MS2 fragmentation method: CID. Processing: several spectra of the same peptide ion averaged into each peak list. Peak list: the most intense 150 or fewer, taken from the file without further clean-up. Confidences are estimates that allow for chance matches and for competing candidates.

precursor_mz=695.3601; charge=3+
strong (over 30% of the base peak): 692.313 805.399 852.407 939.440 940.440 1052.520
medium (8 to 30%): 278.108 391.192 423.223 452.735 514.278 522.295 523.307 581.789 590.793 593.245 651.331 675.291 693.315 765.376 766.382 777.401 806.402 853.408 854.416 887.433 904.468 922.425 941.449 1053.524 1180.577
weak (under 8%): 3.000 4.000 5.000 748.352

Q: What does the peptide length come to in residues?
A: It contains 18 residues.

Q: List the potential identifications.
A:
  NYISDVIVQLSSNEVTFR | very high, 99%

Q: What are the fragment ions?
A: b2 (278.11), b3 (391.19), y4 (522.30), y4 isotope (523.31), y10-18^2 (581.79), y10^2 (590.79), b5 (593.25), y5 (651.33), b6-17 (675.29), b6 (692.31), b6 isotope (693.32), y6-17 (748.35), y6 (765.38), y6 isotope (766.38), a7 (777.40), b7 (805.40), b7 isotope (806.40), y7 (852.41), y7 isotope (853.41), y7 2nd isotope (854.42), b8-17 (887.43), b8 (904.47), y8 (939.44), y8 isotope (940.44), y8 2nd isotope (941.45), y9 (1052.52), y9 isotope (1053.52), y10 (1180.58)

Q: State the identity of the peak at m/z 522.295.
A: m/z 522.295 represents y4, namely the last 4 residues (VTFR), charge 1+.